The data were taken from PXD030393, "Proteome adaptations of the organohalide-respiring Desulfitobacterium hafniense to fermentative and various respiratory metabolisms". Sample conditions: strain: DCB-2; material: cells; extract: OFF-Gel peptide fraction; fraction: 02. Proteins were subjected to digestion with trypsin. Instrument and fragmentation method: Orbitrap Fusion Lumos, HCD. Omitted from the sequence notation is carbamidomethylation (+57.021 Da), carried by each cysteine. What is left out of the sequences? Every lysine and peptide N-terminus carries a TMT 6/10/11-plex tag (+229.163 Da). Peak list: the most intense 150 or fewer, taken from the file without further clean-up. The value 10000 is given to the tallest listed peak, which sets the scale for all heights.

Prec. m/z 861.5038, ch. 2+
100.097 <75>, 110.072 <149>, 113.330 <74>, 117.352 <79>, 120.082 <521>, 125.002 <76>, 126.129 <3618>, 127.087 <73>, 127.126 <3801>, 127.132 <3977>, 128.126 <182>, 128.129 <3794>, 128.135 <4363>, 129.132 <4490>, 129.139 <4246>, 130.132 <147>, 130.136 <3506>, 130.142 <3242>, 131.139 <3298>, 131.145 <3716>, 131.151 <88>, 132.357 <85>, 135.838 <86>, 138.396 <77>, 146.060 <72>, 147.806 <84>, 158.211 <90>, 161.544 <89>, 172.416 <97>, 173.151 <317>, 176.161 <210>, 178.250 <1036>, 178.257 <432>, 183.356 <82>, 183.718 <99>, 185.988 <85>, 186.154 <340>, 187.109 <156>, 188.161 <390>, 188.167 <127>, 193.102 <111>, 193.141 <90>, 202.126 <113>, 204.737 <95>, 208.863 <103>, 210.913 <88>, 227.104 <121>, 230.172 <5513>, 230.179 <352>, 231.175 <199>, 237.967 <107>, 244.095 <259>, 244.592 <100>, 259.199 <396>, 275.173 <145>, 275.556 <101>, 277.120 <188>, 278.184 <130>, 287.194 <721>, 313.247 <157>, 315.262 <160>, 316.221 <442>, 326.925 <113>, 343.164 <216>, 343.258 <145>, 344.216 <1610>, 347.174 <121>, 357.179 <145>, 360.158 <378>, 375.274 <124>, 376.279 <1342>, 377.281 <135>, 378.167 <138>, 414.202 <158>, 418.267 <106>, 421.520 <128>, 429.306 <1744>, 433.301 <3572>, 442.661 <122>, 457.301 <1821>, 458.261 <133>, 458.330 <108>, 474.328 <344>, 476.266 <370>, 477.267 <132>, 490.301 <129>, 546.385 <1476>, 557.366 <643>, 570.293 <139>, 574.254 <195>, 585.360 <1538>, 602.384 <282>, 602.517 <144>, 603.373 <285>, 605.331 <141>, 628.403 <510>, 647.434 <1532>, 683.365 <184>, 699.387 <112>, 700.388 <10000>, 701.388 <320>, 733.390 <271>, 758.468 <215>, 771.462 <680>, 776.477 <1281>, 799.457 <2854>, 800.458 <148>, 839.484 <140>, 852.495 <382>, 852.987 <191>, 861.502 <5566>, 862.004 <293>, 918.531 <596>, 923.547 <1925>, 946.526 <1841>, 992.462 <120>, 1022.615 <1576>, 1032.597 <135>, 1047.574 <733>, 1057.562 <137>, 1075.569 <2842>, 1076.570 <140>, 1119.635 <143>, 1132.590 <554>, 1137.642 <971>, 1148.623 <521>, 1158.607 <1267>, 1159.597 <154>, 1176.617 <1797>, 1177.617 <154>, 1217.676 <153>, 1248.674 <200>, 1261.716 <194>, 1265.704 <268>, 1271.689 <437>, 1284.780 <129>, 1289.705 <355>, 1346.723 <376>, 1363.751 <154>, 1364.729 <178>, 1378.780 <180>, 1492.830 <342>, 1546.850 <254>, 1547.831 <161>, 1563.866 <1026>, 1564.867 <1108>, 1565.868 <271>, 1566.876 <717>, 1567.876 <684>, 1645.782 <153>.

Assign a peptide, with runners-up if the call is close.
GGLQDVFETIGK, 99%

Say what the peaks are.
120.082 F immonium
126.129 reporter
127.126 reporter
127.132 reporter
128.126 reporter
128.129 reporter
128.135 reporter
129.132 reporter
129.139 reporter
130.132 reporter
130.136 reporter
130.142 reporter
131.139 reporter
131.145 reporter
131.151 reporter
230.172 cleaved tag
231.175 cleaved tag 13C
244.095 int. QD
259.199 a1
277.120 int. FE
287.194 b1
316.221 a2
343.164 int. QDV
344.216 b2
357.179 int. LQD
360.158 int. FET-H2O
376.279 y1
377.281 y1 13C
378.167 int. FET
414.202 int. GLQD
429.306 a3
433.301 y2
457.301 b3
546.385 y3
557.366 a4
585.360 b4
647.434 y4
683.365 b5-NH3
700.388 b5
701.388 b5 13C
758.468 y5-H2O
771.462 a6
776.477 y5
799.457 b6
800.458 b6 13C
852.495 prec-H2O^2
861.502 prec^2
862.004 prec^2 13C
918.531 a7
923.547 y6
946.526 b7
1022.615 y7
1047.574 a8
1057.562 b8-H2O
1075.569 b8
1076.570 b8 13C
1119.635 y8-H2O
1137.642 y8
1148.623 a9
1158.607 b9-H2O
1176.617 b9
1177.617 b9 13C
1248.674 y9-NH3
1261.716 a10
1265.704 y9
1271.689 b10-H2O
1289.705 b10
1346.723 b11
1378.780 y10